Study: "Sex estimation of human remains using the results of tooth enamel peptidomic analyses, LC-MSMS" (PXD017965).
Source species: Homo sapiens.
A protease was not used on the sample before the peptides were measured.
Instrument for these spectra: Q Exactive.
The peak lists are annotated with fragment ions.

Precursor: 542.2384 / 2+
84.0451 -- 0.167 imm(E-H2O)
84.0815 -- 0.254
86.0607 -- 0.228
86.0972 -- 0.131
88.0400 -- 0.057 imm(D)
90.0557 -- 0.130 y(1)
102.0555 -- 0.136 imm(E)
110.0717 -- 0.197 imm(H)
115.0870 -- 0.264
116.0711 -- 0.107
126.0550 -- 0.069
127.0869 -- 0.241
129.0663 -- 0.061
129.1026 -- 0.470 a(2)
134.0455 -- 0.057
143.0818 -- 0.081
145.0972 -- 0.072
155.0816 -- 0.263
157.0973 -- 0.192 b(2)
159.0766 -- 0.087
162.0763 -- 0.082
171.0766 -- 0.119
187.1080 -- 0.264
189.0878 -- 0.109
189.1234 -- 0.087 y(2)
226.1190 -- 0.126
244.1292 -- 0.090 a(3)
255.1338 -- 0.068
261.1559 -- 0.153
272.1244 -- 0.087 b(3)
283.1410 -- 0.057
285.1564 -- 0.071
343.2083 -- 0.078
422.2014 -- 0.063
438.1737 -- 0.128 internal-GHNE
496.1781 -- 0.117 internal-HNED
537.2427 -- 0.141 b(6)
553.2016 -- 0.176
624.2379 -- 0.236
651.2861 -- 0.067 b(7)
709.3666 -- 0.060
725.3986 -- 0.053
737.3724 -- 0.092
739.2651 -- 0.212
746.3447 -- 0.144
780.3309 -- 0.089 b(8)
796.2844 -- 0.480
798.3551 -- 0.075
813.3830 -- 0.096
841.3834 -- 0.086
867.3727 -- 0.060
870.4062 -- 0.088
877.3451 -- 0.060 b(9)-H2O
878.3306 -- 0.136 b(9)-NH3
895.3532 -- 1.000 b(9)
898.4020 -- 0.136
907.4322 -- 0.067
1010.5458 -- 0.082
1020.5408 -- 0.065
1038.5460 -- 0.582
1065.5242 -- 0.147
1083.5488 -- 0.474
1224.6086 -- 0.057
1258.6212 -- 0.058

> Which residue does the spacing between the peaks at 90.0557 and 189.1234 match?
The peaks are 99.0677 apart, matching valine (V) with residue mass 99.0684.

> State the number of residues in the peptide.
11 amino acid residues.

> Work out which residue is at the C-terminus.
Alanine [A].

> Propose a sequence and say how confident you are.
VGDAGHNEDVA 0.99